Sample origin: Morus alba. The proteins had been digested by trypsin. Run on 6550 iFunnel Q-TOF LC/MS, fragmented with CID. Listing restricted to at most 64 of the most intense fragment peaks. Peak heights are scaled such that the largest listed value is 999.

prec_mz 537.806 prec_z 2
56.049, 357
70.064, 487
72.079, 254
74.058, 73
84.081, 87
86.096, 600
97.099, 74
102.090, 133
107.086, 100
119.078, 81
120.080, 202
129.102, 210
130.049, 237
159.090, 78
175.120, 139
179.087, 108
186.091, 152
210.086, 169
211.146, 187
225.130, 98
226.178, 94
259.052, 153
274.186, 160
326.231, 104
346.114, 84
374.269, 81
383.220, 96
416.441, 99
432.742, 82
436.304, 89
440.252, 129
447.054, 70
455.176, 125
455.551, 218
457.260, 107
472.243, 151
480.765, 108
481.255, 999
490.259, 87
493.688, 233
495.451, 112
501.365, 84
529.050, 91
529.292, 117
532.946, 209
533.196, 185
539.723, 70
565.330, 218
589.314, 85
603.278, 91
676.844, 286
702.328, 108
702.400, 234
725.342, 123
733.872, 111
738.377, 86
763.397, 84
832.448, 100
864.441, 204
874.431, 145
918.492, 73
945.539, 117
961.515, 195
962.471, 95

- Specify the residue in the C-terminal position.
  Arginine, i.e. R.

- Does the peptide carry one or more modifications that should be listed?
  No, nothing to report.

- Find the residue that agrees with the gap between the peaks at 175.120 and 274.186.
  Gap of 99.066 observed, consistent with residue mass 99.068 for valine (V).

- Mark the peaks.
  - 70.06: imm. P
- 72.08: imm. V
- 86.10: imm. L/I
- 120.08: imm. F
- 175.12: y1
- 211.15: b2
- 274.19: y2
- 440.25: b4
- 481.26: y8^2
- 529.29: prec-17^2
- 763.40: y6
- 864.44: y7
- 961.52: y8

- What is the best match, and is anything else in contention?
  IPTQDFVVR
Probability: 90%
Alternatives: none

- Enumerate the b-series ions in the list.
  b2 and b4.

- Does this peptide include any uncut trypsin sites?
  Missed cleavages: none.